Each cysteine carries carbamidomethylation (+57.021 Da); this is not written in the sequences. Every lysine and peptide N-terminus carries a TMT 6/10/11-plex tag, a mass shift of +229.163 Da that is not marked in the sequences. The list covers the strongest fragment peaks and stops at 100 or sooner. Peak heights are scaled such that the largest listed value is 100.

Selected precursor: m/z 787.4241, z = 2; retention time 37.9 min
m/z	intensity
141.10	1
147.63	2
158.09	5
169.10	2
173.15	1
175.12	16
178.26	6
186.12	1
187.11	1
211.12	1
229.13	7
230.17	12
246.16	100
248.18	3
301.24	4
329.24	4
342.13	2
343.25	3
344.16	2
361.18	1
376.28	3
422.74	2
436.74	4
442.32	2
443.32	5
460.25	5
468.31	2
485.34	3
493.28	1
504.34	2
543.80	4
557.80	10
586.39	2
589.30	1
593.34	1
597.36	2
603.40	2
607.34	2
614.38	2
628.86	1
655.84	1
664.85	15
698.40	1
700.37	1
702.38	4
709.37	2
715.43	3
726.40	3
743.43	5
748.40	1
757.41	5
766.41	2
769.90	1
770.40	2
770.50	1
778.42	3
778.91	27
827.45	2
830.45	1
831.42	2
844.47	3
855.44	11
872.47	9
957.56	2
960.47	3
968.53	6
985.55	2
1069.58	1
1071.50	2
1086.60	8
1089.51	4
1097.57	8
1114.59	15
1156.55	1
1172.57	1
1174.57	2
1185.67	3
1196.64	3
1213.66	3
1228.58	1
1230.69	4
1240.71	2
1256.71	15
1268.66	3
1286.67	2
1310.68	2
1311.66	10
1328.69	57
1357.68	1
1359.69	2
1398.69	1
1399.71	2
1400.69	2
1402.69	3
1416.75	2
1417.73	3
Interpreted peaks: y1-NH3+ = 158.09 | y1+ = 175.12 | y2-NH3+ = 229.13 | tag ion = 230.17 | y2+ = 246.16 | a1+ = 301.24 | b1+ = 329.24 | y3-NH3+ = 344.16 | y3+ = 361.18 | b5++ = 436.74 | y4+ = 460.25 | b2-NH3+ = 468.31 | b2+ = 485.34 | b6++ = 493.28 | b7++ = 557.80 | a3+ = 586.39 | y5+ = 589.30 | b3-NH3+ = 597.36 | b8++ = 607.34 | b3+ = 614.38 | b9-H2O++ = 655.84 | b9++ = 664.85 | b10++ = 700.37 | y6+ = 702.38 | a4+ = 715.43 | b4-NH3+ = 726.40 | b4+ = 743.43 | parent-H2O++ = 778.42 | parent-NH3++ = 778.91 | y7+ = 831.42 | a5+ = 844.47 | b5-NH3+ = 855.44 | b5+ = 872.47 | a6+ = 957.56 | y8+ = 960.47 | b6-NH3+ = 968.53 | b6+ = 985.55 | y9-H2O+ = 1071.50 | a7+ = 1086.60 | y9+ = 1089.51 | b7-NH3+ = 1097.57 | b7+ = 1114.59 | a8+ = 1185.67 | b8-NH3+ = 1196.64 | b8+ = 1213.66 | y10-NH3+ = 1228.58 | b9-H2O+ = 1310.68 | b9-NH3+ = 1311.66 | b9+ = 1328.69
Peptide: VREEEIEVDAR - very strong
PTMs: only the fixed ones; Molecular formula: C63[13C]4H113N18[15N]O24; Error: +1.7 ppm; Matched intensity: 78%; Cleavages seen: 10 of 10; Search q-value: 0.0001; Residues whose order the peaks leave open: none

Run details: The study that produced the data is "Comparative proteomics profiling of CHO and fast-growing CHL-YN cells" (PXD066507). The sample comes from Cricetulus griseus. Conditions of this sample: tmt channels: CHO-K1-IgG cells, CHL-YN-IgG cells, lung tissue (triplicates); fraction: 24. Proteolysis: trypsin. The fragmentation method was HCD, and the measurements were made on Orbitrap Fusion Lumos.